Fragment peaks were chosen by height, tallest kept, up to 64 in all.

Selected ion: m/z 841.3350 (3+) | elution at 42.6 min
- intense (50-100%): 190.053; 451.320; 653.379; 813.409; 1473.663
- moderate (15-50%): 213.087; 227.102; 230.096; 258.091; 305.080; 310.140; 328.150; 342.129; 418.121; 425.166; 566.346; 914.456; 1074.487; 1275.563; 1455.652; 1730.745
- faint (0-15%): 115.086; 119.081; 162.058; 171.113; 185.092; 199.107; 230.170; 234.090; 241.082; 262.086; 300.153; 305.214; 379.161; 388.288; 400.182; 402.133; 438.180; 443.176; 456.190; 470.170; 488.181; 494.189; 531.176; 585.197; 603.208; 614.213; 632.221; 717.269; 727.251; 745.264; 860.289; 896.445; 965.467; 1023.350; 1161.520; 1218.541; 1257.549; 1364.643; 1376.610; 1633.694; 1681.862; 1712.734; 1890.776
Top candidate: (ac)-M(ox)DPETC(cam)PC(cam)PTGGSC(cam)TC(cam)SDK(tmtpro) (confident)
PTMs: acetylation on the N-terminus, oxidation on M1, carbamidomethylation on C6, carbamidomethylation on C8, carbamidomethylation on C14, carbamidomethylation on C16 and a TMTpro tag on K19; Elemental formula: C91[13C]7H157N25[15N]2O40S5; Share of listed intensity explained: 86%; Bonds covered: 18 of 18; Protein: Metallothionein-3 (Mt3, P37361); Location: 1-19; Precursor neutral mass: 2520.983 Da; Order not fixed by the main ion series: none
Fragment matches:
ion	m/z
y1	451.320
y2	566.346
y3	653.379
y4	813.409
y5	914.456
y6	1074.487
y7	1161.520
y8	1218.541
y9	1275.563
y10	1376.610
y11	1473.663
y12	1633.694
y13	1730.745
y14	1890.776
b1	190.053
b2	305.080
b3	402.133
b4	531.176
b5	632.221
y5-H2O	896.445
y9-H2O	1257.549
y11-H2O	1455.652
y13-H2O	1712.734
b2-CH4SO	241.082
b5-H2O	614.213
a1	162.058
int PT-CO	171.113
int DP-CO	185.092
int PT	199.107
int DP	213.087
int PE	227.102
int C(cam)P-CO	230.096
int TC(cam)-CO	234.090
int C(cam)P	258.091
int TC(cam)	262.086
int PET-H2O	310.140
int PET	328.150
int DPE	342.129
int PTGGS	400.182
int C(cam)PC(cam)	418.121
int DPET	443.176
int PC(cam)PT	456.190
int PETC(cam)	488.181
int PETC(cam)PC(cam)	745.264
whole tag	305.214

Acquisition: This one is from Rattus norvegicus. The sample: material: hippocampus; time: young adult (8 weeks old at start); tmt mix: ethanol gavage and water gavage rats; fraction: 24. Digestion was done with trypsin. Instrument: Q Exactive HF.